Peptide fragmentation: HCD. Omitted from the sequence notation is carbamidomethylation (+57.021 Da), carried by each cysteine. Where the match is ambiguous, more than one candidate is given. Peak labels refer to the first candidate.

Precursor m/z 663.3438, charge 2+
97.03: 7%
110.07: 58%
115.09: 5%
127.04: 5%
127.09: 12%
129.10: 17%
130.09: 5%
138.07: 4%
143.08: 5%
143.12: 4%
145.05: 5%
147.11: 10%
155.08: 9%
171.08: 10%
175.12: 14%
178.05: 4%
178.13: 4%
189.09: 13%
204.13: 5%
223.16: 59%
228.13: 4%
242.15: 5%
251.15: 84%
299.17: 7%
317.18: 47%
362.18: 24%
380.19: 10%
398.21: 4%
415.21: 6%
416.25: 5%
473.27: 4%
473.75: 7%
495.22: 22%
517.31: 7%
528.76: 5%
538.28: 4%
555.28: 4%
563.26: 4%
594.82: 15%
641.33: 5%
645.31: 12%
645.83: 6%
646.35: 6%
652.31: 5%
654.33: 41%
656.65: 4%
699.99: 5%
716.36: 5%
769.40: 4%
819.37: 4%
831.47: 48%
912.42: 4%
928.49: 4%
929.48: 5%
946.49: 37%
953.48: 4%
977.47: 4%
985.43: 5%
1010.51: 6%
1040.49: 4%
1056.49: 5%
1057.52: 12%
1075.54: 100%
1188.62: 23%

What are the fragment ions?
- y9, 1075.54
- b2, 251.15
- a2, 223.16
- immonium H, 110.07
- y7, 831.47
- p-H2O²⁺, 654.33
- y8, 946.49
- b3-H2O, 362.18
- y10, 1188.62
- b4, 495.22
- y10²⁺, 594.82
- y1, 175.12
- y9-H2O, 1057.52
- b3, 380.19
- y4, 517.31
- y8²⁺, 473.75
- y5, 646.35
- y8-NH3, 929.48
- int. LQ, 242.15
- y8-H2O, 928.49

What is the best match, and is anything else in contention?
1. HLEN(deam)GKETLQR (prob. 99%)

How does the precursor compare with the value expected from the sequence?
The m/z calculates to 663.3440, so the error is -0.4 ppm.

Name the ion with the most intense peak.
m/z 1075.54 corresponds to y9, i.e. the last 9 residues (ENGKETLQR), charge 1+.